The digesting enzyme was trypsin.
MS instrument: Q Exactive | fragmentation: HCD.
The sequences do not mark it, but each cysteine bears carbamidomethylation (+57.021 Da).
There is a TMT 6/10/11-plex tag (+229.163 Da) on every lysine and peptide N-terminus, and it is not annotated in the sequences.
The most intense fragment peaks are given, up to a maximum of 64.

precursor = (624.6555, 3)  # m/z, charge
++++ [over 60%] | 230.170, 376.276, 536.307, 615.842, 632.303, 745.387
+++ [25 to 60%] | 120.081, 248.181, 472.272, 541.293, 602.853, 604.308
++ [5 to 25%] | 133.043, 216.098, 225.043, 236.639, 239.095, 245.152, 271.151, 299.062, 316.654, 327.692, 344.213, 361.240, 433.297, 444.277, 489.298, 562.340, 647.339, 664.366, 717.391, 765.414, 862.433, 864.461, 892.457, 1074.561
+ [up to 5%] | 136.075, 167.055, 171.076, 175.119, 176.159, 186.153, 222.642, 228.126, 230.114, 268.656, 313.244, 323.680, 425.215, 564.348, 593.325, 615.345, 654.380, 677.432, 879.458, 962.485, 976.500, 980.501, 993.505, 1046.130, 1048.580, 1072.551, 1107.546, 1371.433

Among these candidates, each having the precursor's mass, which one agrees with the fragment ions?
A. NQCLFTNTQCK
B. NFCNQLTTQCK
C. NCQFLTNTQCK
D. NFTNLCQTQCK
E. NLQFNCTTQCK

A, i.e. NQCLFTNTQCK. How many b and y ions match? 14 for A, 7 for B, 12 for C, 7 for D and 7 for E.

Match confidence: 99%
Fragment annotation: 376.276 y1 +K, 536.307 y2 +C, 268.656 y2^2, 664.366 y3 +Q, 765.414 y4 +T, 879.458 y5 +N, 980.501 y6 +T, 344.213 b1 +N, 472.272 b2 +Q, 632.303 b3 +C, 745.387 b4 +L, 892.457 b5 +F, 993.505 b6 +T, 1107.546 b7 +N, 647.339 y3-17, 862.433 y5-17, 962.485 y6-18, 444.277 a2, 604.308 a3, 717.391 a4, 864.461 a5, 216.098 int(TN), 230.114 int(TQ), 120.081 immonium F, 133.043 immonium C(cam), 230.170 cleaved tag